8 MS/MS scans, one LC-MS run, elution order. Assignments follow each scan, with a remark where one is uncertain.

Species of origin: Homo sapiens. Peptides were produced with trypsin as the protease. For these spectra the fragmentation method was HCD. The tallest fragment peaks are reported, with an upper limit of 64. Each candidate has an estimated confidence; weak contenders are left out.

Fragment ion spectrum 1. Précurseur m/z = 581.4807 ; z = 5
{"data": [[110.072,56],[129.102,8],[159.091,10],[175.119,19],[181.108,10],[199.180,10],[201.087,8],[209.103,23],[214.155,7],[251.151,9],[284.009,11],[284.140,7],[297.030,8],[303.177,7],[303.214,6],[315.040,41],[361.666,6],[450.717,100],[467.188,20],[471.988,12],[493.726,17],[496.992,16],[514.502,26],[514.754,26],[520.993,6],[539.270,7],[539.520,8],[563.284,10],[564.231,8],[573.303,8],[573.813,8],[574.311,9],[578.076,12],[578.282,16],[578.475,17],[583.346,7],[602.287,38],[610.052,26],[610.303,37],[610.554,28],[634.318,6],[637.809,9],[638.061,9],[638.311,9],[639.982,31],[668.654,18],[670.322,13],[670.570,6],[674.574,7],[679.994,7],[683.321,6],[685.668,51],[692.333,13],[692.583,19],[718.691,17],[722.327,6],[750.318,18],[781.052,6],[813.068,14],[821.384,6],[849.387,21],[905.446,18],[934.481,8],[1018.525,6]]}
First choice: HAEEPWVHLHYYGLRDSRSEHER
Confidence: good, 90%
Alternative assignments: none found
Matched peaks: {"immonium H": 110.072, "immonium W": 159.091, "y1": 175.119, "a2": 181.108, "int(AE)": 201.087, "b2": 209.103, "int(HL)": 251.151, "int(PW)": 284.140, "y7^2": 450.717, "b4": 467.188, "b8^2": 493.726, "p-17^5": 578.076, "b14^3": 578.282, "y14^3": 602.287, "y15^3": 639.982, "b16^3": 668.654, "y16^3": 685.668, "y17^3": 718.691, "a6": 722.327, "b6": 750.318, "y19^3": 813.068, "b7": 849.387}

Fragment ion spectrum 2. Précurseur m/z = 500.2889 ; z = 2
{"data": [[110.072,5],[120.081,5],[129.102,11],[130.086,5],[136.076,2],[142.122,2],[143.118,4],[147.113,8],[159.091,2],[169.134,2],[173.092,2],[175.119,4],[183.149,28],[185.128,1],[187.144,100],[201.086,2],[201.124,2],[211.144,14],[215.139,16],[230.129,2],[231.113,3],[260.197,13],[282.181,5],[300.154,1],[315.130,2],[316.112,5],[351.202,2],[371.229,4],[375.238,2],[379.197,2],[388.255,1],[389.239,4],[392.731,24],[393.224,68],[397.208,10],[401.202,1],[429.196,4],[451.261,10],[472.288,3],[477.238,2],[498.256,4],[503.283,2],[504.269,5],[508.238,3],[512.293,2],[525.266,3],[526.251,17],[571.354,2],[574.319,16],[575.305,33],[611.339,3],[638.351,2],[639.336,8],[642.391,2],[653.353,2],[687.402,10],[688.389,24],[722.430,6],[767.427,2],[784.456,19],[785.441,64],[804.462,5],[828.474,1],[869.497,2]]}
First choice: TLPLADQ(+0.98)IK
Confidence: firm, 99%
Alternative assignments: none found
Matched peaks: {"y1-18": 129.102, "y1-17": 130.086, "y1": 147.113, "int(LP-28)": 183.149, "int(LA)": 185.128, "a2": 187.144, "int(LP)": 211.144, "b2": 215.139, "y2": 260.197, "int(PLA)": 282.181, "int(LAD)": 300.154, "int(ADQ(+0.98))": 316.112, "y3-18": 371.229, "y3": 389.239, "y7^2": 393.224, "int(PLAD)": 397.208, "int(LADQ(+0.98))": 429.196, "y4": 504.269, "int(PLADQ(+0.98))": 526.251, "y5": 575.305, "b6": 611.339, "int(PLADQ(+0.98)I)": 639.336, "y6": 688.389, "y7-18": 767.427, "y7": 785.441}

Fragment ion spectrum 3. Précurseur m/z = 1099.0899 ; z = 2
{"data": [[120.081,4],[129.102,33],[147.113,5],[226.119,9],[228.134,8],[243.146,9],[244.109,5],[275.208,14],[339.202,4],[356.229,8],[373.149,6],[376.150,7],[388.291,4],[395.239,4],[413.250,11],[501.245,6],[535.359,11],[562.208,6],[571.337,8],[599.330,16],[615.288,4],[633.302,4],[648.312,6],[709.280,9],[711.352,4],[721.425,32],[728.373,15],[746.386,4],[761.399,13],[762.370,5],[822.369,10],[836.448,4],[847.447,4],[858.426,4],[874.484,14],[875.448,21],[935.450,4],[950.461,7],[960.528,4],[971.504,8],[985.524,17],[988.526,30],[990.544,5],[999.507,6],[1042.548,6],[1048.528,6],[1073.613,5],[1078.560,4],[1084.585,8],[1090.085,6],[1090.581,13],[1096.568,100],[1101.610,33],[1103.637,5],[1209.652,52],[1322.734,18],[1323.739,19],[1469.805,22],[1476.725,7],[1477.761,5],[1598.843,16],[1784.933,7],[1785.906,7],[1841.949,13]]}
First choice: INKGWEFILPYDGEFIKK
Confidence: firm, 99%
Alternative assignments: none found
Matched peaks: {"immonium F": 120.081, "y1-18": 129.102, "y1": 147.113, "b2": 228.134, "int(NK)": 243.146, "int(GW)": 244.109, "y2": 275.208, "b3-17": 339.202, "b3": 356.229, "int(GWE)": 373.149, "int(PYD)": 376.150, "y3": 388.291, "b4-18": 395.239, "b4": 413.250, "int(KGWE)": 501.245, "y4": 535.359, "a5": 571.337, "b5": 599.330, "int(PYDGEF)": 709.280, "b6-17": 711.352, "y6": 721.425, "b6": 728.373, "y7": 836.448, "a7": 847.447, "b7": 875.448, "a8": 960.528, "b8-17": 971.504, "y16^2": 985.524, "b8": 988.526, "y8": 999.507, "y17^2": 1042.548, "a9": 1073.613, "y9-18": 1078.560, "b9-17": 1084.585, "p-18^2": 1090.085, "p-17^2": 1090.581, "y9": 1096.568, "b9": 1101.610, "y10": 1209.652, "y11": 1322.734, "y11 isotope": 1323.739, "y12": 1469.805, "y13": 1598.843, "y14": 1784.933, "y15": 1841.949}

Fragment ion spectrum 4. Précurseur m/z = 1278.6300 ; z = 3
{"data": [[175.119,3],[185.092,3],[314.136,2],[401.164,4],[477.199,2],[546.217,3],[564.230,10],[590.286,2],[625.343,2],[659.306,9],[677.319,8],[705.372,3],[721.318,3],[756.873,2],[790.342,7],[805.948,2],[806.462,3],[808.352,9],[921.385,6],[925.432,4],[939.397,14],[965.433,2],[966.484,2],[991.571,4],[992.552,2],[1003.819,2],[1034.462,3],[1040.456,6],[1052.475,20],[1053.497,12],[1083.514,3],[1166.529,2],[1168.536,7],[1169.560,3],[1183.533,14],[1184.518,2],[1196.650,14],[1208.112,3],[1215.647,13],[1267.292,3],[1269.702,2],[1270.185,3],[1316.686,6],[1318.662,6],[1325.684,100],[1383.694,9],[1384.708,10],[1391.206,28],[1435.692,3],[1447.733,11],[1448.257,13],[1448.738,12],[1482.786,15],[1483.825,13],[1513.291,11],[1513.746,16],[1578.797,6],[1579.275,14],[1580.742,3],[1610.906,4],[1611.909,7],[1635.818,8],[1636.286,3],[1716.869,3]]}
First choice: SPSEYLMMLMPPSQEEEKDKPVAPSNVLSMAQLR via the M+1 peak
Confidence: good, 90%
Alternative assignments: none found
Matched peaks: {"y1": 175.119, "b2": 185.092, "int(PSE)": 314.136, "b4": 401.164, "int(PSEY)": 477.199, "b5-18": 546.217, "b5": 564.230, "int(PSEYL)": 590.286, "b6-18": 659.306, "b6": 677.319, "y6": 705.372, "int(PSEYLM)": 721.318, "b7-18": 790.342, "y15^2": 805.948, "b7": 808.352, "b8-18": 921.385, "b8": 939.397, "b9-18": 1034.462, "b9": 1052.475, "b10": 1183.533, "y11": 1215.647, "y24-18^2": 1316.686, "y24^2": 1325.684, "y25^2": 1391.206, "y26^2": 1447.733, "y14": 1482.786, "y27^2": 1513.291, "y28^2": 1578.797, "y15": 1610.906, "y15 isotope": 1611.909, "y30^2": 1716.869}

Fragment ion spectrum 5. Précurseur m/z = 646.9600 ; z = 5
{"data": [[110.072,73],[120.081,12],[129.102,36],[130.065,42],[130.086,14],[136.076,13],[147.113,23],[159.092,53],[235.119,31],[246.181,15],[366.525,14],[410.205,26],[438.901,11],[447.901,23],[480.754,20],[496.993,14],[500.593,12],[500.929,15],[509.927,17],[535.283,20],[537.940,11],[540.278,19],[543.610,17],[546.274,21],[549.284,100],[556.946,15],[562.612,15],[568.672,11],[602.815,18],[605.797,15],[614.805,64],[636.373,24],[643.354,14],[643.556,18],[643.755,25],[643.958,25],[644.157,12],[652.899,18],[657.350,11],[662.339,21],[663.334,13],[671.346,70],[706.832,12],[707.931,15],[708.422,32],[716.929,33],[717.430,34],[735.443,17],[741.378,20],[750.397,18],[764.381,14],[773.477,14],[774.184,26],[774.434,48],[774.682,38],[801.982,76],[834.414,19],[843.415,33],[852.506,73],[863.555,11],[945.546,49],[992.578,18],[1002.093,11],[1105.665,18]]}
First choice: HPDVVQRQHMLWTGIQAKLEKVYNLVK
Confidence: firm, 99%
Alternative assignments: none found
Matched peaks: {"immonium H": 110.072, "y1-18": 129.102, "y1-17": 130.086, "immonium Y": 136.076, "y1": 147.113, "immonium W": 159.092, "b2": 235.119, "y2": 246.181, "b9^3": 366.525, "b10^3": 410.205, "b11^3": 447.901, "b8^2": 480.754, "b12^3": 509.927, "b9-18^2": 540.278, "b13^3": 543.610, "b9^2": 549.284, "b14^3": 562.612, "y15^3": 568.672, "b10-18^2": 605.797, "b10^2": 614.805, "y5": 636.373, "p-18^5": 643.354, "p-17^5": 643.556, "p-17^5 isotope": 643.755, "p-17^5 2nd isotope": 643.958, "p-17^5 3rd isotope": 644.157, "y11^2": 652.899, "b11-18^2": 662.339, "b11^2": 671.346, "y12-18^2": 707.931, "y12-17^2": 708.422, "y12^2": 716.929, "y12^2 isotope": 717.430, "y6": 735.443, "b12^2": 764.381, "y13^2": 773.477, "y14^2": 801.982, "b14-18^2": 834.414, "b14^2": 843.415, "y15^2": 852.506, "y16^2": 945.546, "y8": 992.578, "y17^2": 1002.093, "y9": 1105.665}

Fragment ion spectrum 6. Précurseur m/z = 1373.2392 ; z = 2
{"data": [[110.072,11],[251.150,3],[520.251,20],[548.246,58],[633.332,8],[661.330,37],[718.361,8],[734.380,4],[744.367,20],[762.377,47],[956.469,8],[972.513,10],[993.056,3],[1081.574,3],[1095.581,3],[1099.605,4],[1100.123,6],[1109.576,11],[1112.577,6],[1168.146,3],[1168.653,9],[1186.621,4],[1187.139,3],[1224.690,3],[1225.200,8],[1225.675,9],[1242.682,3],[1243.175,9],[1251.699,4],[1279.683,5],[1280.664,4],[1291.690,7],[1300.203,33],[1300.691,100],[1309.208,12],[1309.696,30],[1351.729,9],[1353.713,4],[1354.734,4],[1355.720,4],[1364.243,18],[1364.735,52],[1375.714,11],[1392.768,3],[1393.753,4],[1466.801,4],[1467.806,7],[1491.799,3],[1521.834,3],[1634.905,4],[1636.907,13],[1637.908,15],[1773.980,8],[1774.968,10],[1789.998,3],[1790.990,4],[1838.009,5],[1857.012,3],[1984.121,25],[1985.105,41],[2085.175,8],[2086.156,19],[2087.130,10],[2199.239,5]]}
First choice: (-17.03)-QGELHLTPLHGILQLRPSFSYLDK
Confidence: firm, 99%
Alternative assignments: none found
Matched peaks: {"immonium H": 110.072, "int(LH)": 251.150, "a5": 520.251, "b5": 548.246, "a6": 633.332, "b6": 661.330, "a7": 734.380, "b7-18": 744.367, "b7": 762.377, "y8": 956.469, "b9": 972.513, "a10": 1081.574, "b20-18^2": 1095.581, "y19^2": 1099.605, "b10": 1109.576, "y9": 1112.577, "y20^2": 1168.146, "y21^2": 1224.690, "y21^2 isotope": 1225.200, "y10": 1225.675, "b22^2": 1242.682, "b22^2 isotope": 1243.175, "b12": 1279.683, "b23-17^2": 1291.690, "b23^2": 1300.203, "y23-17^2": 1309.208, "y11": 1353.713, "p-18^2": 1364.243, "p-17^2": 1364.735, "b13-17": 1375.714, "b13": 1392.768, "y12": 1466.801, "y12 isotope": 1467.806, "y14": 1636.907, "y14 isotope": 1637.908, "y15": 1773.980, "b16": 1789.998, "b16 isotope": 1790.990, "y17": 1984.121, "y18": 2085.175}

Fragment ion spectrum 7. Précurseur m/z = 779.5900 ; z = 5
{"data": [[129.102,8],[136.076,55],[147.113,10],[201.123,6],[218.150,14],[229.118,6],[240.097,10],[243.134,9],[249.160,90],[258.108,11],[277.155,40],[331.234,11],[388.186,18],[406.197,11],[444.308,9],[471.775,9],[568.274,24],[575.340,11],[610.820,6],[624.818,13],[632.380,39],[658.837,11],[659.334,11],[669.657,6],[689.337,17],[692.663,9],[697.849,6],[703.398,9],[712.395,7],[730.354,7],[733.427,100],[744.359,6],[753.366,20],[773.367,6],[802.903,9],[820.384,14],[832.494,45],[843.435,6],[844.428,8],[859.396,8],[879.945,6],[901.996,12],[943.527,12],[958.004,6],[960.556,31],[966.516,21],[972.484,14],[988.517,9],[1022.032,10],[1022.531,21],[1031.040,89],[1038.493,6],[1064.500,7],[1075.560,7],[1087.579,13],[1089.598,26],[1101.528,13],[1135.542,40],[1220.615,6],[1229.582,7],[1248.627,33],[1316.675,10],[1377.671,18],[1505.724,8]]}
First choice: KGSLGAQ(+0.98)KLANTC(+57.02)FNEIEKQAQAADKMKEQEDLAK
Confidence: speculative, 15%
Alternative assignments: KGSLGAQKLANTC(+57.02)FN(+0.98)EIEKQAQAADKMKEQEDLAK [speculative, 15%]; KGSLGAQKLAN(+0.98)TC(+57.02)FNEIEKQAQAADKMKEQEDLAK [speculative, 15%]; KGSLGAQKLANTC(+57.02)FNEIEKQAQAADKMKEQ(+0.98)EDLAK [speculative, 10%]
Matched peaks, assuming the first: {"y1-18": 129.102, "y1": 147.113, "y2-17": 201.123, "y2": 218.150, "y3": 331.234, "y11-18^2": 658.837, "y11-18^2 isotope": 659.334, "y13-17^2": 730.354, "y14^2": 802.903, "y26^2": 1505.724}

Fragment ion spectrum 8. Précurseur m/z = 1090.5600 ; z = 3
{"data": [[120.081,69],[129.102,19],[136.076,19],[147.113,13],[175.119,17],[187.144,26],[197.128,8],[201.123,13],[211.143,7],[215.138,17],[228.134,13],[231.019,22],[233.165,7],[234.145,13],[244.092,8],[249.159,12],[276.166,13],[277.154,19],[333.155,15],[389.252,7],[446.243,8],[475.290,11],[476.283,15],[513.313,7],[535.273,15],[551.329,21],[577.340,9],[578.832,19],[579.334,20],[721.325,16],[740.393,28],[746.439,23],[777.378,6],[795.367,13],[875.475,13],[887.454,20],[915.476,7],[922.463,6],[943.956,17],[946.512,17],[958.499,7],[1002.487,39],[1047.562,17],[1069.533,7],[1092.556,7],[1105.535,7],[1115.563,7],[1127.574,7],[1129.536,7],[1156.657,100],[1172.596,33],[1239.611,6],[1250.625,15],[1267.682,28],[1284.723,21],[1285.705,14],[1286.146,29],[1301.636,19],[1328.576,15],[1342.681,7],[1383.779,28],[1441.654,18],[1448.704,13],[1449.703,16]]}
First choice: YLLGNN(+0.98)SSEDSFLFANIVQPLAETGLQLSK
Confidence: tentative, 45%
Alternative assignments: YLLGN(+0.98)NSSEDSFLFANIVQPLAETGLQLSK [tentative, 40%]
Matched peaks, assuming the first: {"immonium F": 120.081, "y1-18": 129.102, "immonium Y": 136.076, "y1": 147.113, "y2": 234.145, "a2": 249.159, "b2": 277.154, "int(FAN)": 333.155, "y4": 475.290, "y11^2": 578.832, "y11^2 isotope": 579.334, "y7": 746.439, "y8": 875.475, "y9": 946.512, "y11": 1156.657, "y12-17": 1267.682, "y12": 1284.723, "b12": 1328.576, "y13": 1383.779, "b13": 1441.654}